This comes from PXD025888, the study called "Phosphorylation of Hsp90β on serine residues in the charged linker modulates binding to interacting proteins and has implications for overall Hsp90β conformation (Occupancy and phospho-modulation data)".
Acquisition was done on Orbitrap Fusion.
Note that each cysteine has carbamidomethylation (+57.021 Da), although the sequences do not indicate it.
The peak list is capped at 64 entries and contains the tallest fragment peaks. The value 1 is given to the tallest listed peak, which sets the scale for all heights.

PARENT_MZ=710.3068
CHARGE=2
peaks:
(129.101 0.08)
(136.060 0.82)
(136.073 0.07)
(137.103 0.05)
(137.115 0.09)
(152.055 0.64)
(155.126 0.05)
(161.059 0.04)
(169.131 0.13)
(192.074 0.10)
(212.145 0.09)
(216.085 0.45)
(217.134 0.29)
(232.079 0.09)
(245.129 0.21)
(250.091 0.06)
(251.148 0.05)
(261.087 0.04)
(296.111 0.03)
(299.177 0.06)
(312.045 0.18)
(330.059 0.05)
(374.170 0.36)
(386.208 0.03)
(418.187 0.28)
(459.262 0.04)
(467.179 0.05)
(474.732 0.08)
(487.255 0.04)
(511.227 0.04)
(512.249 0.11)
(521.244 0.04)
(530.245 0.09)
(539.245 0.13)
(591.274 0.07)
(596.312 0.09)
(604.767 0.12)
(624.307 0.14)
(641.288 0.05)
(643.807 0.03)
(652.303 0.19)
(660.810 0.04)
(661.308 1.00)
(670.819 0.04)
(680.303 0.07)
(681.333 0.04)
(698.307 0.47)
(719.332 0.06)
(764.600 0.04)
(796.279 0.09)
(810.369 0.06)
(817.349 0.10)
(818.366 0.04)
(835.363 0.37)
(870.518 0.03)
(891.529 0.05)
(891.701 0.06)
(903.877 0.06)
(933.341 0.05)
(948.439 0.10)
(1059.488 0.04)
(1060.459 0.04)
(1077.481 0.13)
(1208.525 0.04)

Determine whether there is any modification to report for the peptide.
Yes, the following: phosphorylation on S9 and a heavy SILAC label on K13.

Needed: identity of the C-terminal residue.
Lysine, symbol K.

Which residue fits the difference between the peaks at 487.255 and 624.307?
The step is 137.052; histidine (H) has residue mass 137.059 and matches it.

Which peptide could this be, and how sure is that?
LMELHGEGS[Phospho]SSGK[Label:13C(6)15N(2)]
Chance of being right: 90%
Competing matches: LMELHGEGSS[Phospho]SGK[Label:13C(6)15N(2)] - 10%
The fragments leave the site open.

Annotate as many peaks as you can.
precursor-H3PO4++ 661.31
y8-H3PO4 698.31
y9-H3PO4 835.36
b3 374.17
a2 217.13
y9-H3PO4++ 418.19
b2 245.13
b5 624.31
y11-H3PO4 1077.48
y11-H3PO4++ 539.25
y12-H3PO4++ 604.77
y6-H3PO4 512.25
y10-H3PO4 948.44
y1-H2O 137.12
y8 796.28
a5 596.31
y2 212.15
y10-H3PO4++ 474.73
b7 810.37
y3 299.18
y7-H3PO4 641.29
y9 933.34
y1 155.13
y9++ 467.18
LH internal 251.15
b4 487.26
b6 681.33
MELH internal 511.23
ME internal 261.09
y12-H3PO4 1208.53
a4 459.26
y4 386.21

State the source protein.
Small ribosomal subunit protein eS1 (RPS3A, P61247), residues 228 to 240.